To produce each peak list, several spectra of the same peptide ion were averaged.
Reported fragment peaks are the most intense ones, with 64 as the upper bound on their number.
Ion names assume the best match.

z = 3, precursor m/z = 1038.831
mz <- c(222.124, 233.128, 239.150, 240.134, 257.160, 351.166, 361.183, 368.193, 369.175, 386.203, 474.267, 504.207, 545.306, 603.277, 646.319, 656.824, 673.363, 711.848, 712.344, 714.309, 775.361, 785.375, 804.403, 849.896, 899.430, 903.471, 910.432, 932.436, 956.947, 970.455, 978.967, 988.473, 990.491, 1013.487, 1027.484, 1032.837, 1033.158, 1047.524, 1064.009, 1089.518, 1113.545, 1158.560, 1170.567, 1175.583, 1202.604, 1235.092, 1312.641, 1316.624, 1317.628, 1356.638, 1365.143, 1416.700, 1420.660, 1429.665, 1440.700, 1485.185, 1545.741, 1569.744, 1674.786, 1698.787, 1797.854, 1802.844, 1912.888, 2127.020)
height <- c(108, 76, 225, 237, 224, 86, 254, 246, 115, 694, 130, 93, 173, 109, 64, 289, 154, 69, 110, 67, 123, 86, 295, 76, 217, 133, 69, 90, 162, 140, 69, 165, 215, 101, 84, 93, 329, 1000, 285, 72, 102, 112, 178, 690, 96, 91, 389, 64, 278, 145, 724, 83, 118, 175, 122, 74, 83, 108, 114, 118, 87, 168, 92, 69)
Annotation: y3 +GER 361.183; y4 +L 474.267; y5 +A 545.306; y6 +Q 673.363; y7 +M 804.403; y8 +V 903.471; y10 +GS 1047.524; y11 +Q 1175.583; y12 +H 1312.641; y12 2+ 656.824; y13 +Q 1440.700; y14 +E 1569.744; y14 2+ 785.375; y15 +E 1698.787; y15 2+ 849.896; y16 +V 1797.854; y16 2+ 899.430; y17 +D 1912.888; y17 2+ 956.947; y18 2+ +L 1013.487; y19 +T 2127.020; y19 2+ 1064.009; y20 2+ +V 1113.545; y21 2+ +N 1170.567; y22 2+ +E 1235.092; y23 2+ +Y 1316.624; y24 2+ +P 1365.143; y24 3+ 910.432; y25 2+ +E 1429.665; b2 +KQ 257.160; b3 +E 386.203; b5 +PY 646.319; b6 +E 775.361; b8 +NV 988.473; b9 +T 1089.518; b10 +L 1202.604; b11 +D 1317.628; b12 +V 1416.700; b13 +E 1545.741; b14 +E 1674.786; b15 +Q 1802.844; b16 2+ +H 970.455; y11-NH3 1158.560; y13-H2O 2+ 711.848; y13-NH3 2+ 712.344; y24-NH3 2+ 1356.638; y25-H2O 2+ 1420.660; y26-NH3 2+ 1485.185; b2-H2O 239.150; b2-NH3 240.134; b3-H2O 368.193; b3-NH3 369.175; b4-H2O 2+ 233.128; parent-H2O 3+ 1032.837; parent-NH3 3+ 1033.158; int. PYEN 504.207; int. PYENV 603.277
Ranking:
1. KQEPYENVTLDVEEQHQGSVMQALGER - 0.99
Molecular formula: C131H208N38O48S
Calculated mass: 3113.4724 Da
Share of listed intensity explained: 94%
Protein's organism: Escherichia coli
Stretches of unproven order: K1-Q2, G18-S19, G25-R27

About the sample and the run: The biological material was derived from Escherichia coli. Fragmentation = HCD.